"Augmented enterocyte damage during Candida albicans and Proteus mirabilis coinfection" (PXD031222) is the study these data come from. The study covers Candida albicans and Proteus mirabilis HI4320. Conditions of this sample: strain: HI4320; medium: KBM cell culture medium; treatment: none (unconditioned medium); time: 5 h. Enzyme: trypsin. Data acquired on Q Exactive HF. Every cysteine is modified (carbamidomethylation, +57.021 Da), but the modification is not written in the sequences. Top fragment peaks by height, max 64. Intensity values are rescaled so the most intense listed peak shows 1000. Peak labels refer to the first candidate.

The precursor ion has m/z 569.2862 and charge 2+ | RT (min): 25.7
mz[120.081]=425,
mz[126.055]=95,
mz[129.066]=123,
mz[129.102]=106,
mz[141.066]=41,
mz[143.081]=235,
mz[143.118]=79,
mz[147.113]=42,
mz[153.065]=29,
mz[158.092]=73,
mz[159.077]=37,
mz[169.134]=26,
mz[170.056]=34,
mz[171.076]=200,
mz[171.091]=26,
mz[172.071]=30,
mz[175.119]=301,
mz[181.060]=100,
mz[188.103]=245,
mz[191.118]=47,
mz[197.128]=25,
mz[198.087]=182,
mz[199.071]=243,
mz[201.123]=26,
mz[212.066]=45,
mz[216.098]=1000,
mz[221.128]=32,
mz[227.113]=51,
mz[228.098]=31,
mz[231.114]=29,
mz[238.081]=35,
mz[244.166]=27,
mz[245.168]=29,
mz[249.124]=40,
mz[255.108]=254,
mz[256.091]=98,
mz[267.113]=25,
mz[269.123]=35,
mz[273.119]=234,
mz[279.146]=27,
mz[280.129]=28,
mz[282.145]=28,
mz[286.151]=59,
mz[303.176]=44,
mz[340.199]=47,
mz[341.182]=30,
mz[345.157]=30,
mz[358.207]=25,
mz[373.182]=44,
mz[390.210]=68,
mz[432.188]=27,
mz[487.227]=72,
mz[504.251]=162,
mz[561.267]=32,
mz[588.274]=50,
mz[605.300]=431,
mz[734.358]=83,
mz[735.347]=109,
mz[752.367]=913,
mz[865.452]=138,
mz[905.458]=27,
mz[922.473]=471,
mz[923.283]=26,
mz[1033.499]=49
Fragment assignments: Imm-F 120.081, TG-H2O internal 141.066, y1-NH3 158.092, TG internal 159.077, y1 175.119, a2 188.103, b2-H2O 198.087, b2-NH3 199.071, b2 216.098, FT-CO internal 221.128, FT-H2O internal 231.114, FT internal 249.124, b3-H2O 255.108, b3-NH3 256.091, b3 273.119, y2-NH3 286.151, y2 303.176, y3-NH3 373.182, y3 390.210, y4-NH3 487.227, y4 504.251, y5-NH3 588.274, y5 605.300, y6-H2O 734.358, y6-NH3 735.347, y6 752.367, y7 865.452, y8 922.473
Interpretation: NTGIFTNSQR
Estimated confidence: 99%
Other contenders: none found
PTMs: none; Monoisotopic mass: 1136.5574 Da; Error: +0.4 ppm; Bond coverage: 8 of 9; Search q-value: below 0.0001; Protein: Exported protein (PMI1017, B4ETI9); Location: 154-163; Taxon: Proteus mirabilis; Neutral mass: 1136.558 Da